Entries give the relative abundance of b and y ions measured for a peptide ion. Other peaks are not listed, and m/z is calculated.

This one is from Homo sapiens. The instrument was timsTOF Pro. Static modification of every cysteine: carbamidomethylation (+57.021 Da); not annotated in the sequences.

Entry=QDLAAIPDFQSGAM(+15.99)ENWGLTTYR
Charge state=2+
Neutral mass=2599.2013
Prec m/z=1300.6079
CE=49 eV
Peak | mz | int | Ion
1 | 428.214 | 0.48 | b4
2 | 499.251 | 0.65 | b5
3 | 540.278 | 1.00 | y4
4 | 612.335 | 0.77 | b6
5 | 710.383 | 0.36 | y6
6 | 896.462 | 0.19 | y7
7 | 971.483 | 0.42 | b9
END

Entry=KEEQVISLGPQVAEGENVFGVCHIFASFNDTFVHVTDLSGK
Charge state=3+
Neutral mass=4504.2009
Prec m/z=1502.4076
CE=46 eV
Peak | mz | int | Ion
1 | 614.314 | 0.54 | b5
2 | 620.325 | 1.00 | y6
3 | 727.398 | 0.80 | b6
4 | 814.430 | 0.10 | b7
5 | 927.515 | 0.11 | b8
6 | 955.521 | 0.86 | y9
7 | 1081.589 | 0.67 | b10
END

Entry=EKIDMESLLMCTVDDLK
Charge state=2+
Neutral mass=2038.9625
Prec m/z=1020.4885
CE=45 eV
Peak | mz | int | Ion
1 | 490.251 | 0.84 | y4
2 | 589.319 | 0.60 | y5
3 | 617.296 | 0.80 | b5
4 | 690.367 | 0.48 | y6
5 | 746.339 | 0.83 | b6
6 | 850.398 | 0.62 | y7
7 | 946.455 | 0.58 | b8
8 | 981.438 | 0.40 | y8
9 | 1059.539 | 1.00 | b9
10 | 1094.522 | 0.71 | y9
11 | 1207.606 | 0.52 | y10
12 | 1669.748 | 0.61 | y14
END

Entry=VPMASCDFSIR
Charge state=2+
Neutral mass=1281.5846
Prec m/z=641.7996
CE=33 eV
Peak | mz | int | Ion
1 | 375.235 | 0.33 | y3
2 | 522.303 | 0.36 | y4
3 | 637.330 | 0.39 | y5
4 | 646.269 | 0.23 | b6
5 | 797.361 | 0.45 | y6
6 | 884.393 | 0.93 | y7
7 | 955.430 | 1.00 | y8
8 | 1086.471 | 0.55 | y9
9 | 1183.523 | 0.22 | y10
END

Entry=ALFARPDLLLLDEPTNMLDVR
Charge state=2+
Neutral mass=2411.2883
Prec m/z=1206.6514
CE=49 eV
Peak | mz | int | Ion
1 | 274.187 | 0.80 | y2
2 | 771.415 | 0.69 | b7
3 | 884.499 | 1.00 | b8
4 | 945.482 | 0.53 | y8
5 | 1074.525 | 0.85 | y9
END

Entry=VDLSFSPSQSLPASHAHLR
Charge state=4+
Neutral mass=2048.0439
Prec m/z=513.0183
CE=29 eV
Peak | mz | int | Ion
1 | 288.203 | 0.33 | y2
2 | 396.217 | 0.78 | y7²⁺
3 | 425.262 | 0.60 | y3
4 | 444.744 | 0.97 | y8²⁺
5 | 496.299 | 0.39 | y4
6 | 501.286 | 0.22 | y9²⁺
7 | 544.802 | 0.28 | y10²⁺
8 | 562.287 | 0.37 | b5
9 | 608.831 | 0.49 | y11²⁺
10 | 633.358 | 0.75 | y5
11 | 649.319 | 0.09 | b6
12 | 652.347 | 0.39 | y12²⁺
13 | 700.873 | 0.30 | y13²⁺
14 | 720.390 | 0.34 | y6
15 | 777.383 | 0.30 | b15²⁺
16 | 791.427 | 0.42 | y7
17 | 861.440 | 0.38 | y16²⁺
18 | 888.480 | 1.00 | y8
19 | 1001.564 | 0.16 | y9
20 | 1088.596 | 0.08 | y10
END